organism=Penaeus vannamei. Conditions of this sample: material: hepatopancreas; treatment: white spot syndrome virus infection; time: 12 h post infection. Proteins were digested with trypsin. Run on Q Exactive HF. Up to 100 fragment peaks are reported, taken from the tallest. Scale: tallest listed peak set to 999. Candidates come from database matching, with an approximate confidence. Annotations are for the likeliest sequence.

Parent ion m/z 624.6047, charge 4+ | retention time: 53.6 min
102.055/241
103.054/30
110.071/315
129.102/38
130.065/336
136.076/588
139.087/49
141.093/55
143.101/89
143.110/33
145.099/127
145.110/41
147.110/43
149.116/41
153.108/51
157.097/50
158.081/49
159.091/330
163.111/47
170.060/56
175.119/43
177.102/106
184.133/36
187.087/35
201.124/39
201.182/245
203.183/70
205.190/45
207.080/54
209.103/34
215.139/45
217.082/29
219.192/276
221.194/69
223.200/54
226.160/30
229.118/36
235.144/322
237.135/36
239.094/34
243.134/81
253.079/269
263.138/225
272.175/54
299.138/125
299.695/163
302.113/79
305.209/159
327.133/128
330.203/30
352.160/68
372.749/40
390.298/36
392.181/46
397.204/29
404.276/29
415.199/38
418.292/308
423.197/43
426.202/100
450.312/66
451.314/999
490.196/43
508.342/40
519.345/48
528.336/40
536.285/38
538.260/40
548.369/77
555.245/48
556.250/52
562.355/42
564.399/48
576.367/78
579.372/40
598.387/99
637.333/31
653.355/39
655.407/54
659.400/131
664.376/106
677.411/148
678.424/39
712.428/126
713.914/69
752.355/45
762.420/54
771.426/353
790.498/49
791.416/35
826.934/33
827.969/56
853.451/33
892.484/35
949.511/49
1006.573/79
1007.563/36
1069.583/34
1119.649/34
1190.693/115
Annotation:
451.314 → y1
226.160 → y1 2+
598.387 → y2
299.695 → y2 2+
655.407 → y3
712.428 → y4
1069.583 → y7
653.355 → y9 2+
853.451 → y13 2+
418.292 → b1
519.345 → b2
576.367 → b3
677.411 → b4
790.498 → b5
1006.573 → b7
1119.649 → b8
1190.693 → b9
664.376 → b10 2+
713.914 → b11 2+
771.426 → b12 2+
827.969 → b13 2+
892.484 → b14 2+
949.511 → b16 2+
659.400 → b4-H2O
762.420 → b12-H2O 2+
390.298 → a1
548.369 → a3
352.160 → int. HVD
423.197 → int. AHVD
102.055 → Imm-E
110.071 → Imm-H
Assignment: (itraq8)-LTGTITDIAHVDIEGGFK(itraq8)
Estimated confidence: 99%
PTMs: an iTRAQ 8-plex tag on the N-terminus and an iTRAQ 8-plex tag on K18 | Chemical formula: C98[13C]14H183N27[15N]2O34 | Theoretical neutral mass: 2494.3893 Da | Share of listed intensity explained: 41% | Cleavages seen: 16 of 17 | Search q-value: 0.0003 | Residues the ladder does not order: T6-D7